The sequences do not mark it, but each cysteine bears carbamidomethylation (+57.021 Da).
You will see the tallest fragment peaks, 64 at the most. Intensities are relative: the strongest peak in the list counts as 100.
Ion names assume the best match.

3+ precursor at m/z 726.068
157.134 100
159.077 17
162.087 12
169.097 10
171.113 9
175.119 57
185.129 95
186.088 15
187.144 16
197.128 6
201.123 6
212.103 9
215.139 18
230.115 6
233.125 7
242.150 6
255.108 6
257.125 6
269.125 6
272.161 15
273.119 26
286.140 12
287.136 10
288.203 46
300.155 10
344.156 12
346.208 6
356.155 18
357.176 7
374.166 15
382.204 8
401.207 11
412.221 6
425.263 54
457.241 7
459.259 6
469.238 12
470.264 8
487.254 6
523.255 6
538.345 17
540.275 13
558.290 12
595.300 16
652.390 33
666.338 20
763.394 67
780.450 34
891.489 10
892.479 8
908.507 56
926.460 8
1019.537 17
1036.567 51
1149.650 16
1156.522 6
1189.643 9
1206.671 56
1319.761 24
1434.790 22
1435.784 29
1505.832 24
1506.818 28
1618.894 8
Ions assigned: 175.12 is y1 +R, 288.20 is y2 +L, 425.26 is y3 +H, 538.35 is y4 +L, 652.39 is y5 +N, 780.45 is y6 +Q, 908.51 is y7 +Q, 1036.57 is y8 +Q, 1149.65 is y9 +L, 1206.67 is y10 +G, 1319.76 is y11 +L, 1434.79 is y12 +D, 1505.83 is y13 +A, 1618.89 is y14 +L, 185.13 is b2 +IA, 272.16 is b3 +S, 457.24 is b5 +GQ, 558.29 is b6 +T, 1019.54 is y8-NH3, 1189.64 is y10-NH3, 540.28 is b6-H2O, 157.13 is a2, 159.08 is internal-AS, 171.11 is internal-LG, 186.09 is internal-GQ, 187.14 is internal-TL-CO, 197.13 is internal-TL-H2O, 212.10 is internal-QT-H2O, 215.14 is internal-TL, 230.12 is internal-QT, 242.15 is internal-LQ, 255.11 is internal-SGQ-H2O, 257.13 is internal-QQ, 269.13 is internal-GQT-H2O, 273.12 is internal-SGQ, 286.14 is internal-DLG, 287.14 is internal-GQT, 300.16 is internal-LAD, 344.16 is internal-ASGQ, 357.18 is internal-ADLG, 374.17 is internal-SGQT, 401.21 is internal-TLAD, 1435.78 is y12 isotope
Likeliest peptide: IASGQTLADLGLQQQNLHLR
Probability: 99%
PTMs: none
Explained intensity: 79%
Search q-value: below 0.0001
Measured neutral mass: 2175.182 Da
Order not fixed by the main ion series: I1-A2, G4-Q5

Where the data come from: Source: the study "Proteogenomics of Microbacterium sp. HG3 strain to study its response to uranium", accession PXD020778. organism=Microbacterium sp. Experimental condition: strain: HG3. The digest was prepared with trypsin. The instrument was Q Exactive HF.